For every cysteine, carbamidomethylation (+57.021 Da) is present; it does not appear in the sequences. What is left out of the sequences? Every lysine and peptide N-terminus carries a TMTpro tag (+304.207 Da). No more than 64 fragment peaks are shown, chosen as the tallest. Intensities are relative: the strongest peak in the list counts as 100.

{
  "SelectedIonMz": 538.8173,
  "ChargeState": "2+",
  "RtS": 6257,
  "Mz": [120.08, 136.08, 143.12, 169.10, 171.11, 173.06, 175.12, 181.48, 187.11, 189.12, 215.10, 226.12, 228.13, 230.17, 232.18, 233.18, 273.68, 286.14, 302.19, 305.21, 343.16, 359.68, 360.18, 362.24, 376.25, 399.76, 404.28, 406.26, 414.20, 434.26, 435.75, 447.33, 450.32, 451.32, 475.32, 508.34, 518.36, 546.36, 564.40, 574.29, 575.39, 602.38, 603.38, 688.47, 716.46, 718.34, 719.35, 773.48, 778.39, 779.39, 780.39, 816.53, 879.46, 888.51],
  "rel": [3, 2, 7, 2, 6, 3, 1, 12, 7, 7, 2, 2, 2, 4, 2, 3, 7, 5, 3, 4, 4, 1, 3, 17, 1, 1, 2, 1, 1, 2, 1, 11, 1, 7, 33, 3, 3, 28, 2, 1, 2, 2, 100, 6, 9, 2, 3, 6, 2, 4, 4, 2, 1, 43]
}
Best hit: GLAGLGDVA
Confidence in the match: about even, 50%
Lower-ranked matches: GIAGLGDVA - about even, 50%
These differ only by I and L, which have the same mass.
Ion assignments for the leading candidate:
171.11: y2-H2O
173.06: int. GD
187.11: int. DV-CO
189.12: y2
215.10: int. DV
228.13: int. GLG
286.14: y3-H2O
305.21: cleaved tag
343.16: y4-H2O
362.24: b1
447.33: a2
475.32: b2
518.36: a3
546.36: b3
575.39: a4
603.38: b4
688.47: a5
716.46: b5
773.48: b6
888.51: b7

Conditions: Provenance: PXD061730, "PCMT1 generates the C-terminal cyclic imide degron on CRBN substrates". Organisms in this study: Homo sapiens and Mus musculus. Cleavage enzyme: trypsin. The measurements used Orbitrap Eclipse as the mass spectrometer and HCD for fragmentation.